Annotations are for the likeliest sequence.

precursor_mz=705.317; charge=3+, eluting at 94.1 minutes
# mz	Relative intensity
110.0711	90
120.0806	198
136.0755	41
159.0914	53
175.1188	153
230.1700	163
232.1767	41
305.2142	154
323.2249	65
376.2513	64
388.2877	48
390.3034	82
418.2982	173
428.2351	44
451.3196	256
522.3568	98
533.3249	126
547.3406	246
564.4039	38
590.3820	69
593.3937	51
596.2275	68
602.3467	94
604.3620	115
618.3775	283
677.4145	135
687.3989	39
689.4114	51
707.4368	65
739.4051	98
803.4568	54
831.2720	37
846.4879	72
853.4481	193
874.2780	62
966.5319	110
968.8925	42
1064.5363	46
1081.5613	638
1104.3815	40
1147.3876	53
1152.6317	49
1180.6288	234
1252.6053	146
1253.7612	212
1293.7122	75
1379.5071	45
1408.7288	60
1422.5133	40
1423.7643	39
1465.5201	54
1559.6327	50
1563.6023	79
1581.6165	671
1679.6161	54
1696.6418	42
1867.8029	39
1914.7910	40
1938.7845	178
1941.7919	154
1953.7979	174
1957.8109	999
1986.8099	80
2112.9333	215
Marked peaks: 175.12 = y(1) +R | 596.23 = y(4) +C[+57.0215]C[+57.0215]T | 1581.62 = y(13) | 1696.64 = y(14) +D | 418.30 = b(1) +[+304.2071]-L | 533.32 = b(2) +D | 689.41 = b(4) +VG | 803.46 = b(5) +N | 874.28 = y(7)-NH3 | 1147.39 = y(9)-NH3 | 1465.52 = y(12)-NH3 | 1563.60 = y(13)-H2O | 1679.62 = y(14)-NH3 | 390.30 = a(1) | 120.08 = imm. F | 159.09 = imm. W | 305.21 = intact tag
Top candidate: [+304.2071]-LDVGNFSWGSEC[+57.0215]C[+57.0215]TR and a sodium ion in place of a proton (+21.982 Da), position not fixed by the fragments - tentative
Precursor neutral mass: 2112.929 Da

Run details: Sample organism: Mus musculus. Experimental condition: material: chondrocytes; extract: total protein (unenriched); fraction: 07. Digestion of the proteins employed trypsin. Acquisition was done on Orbitrap Fusion Lumos.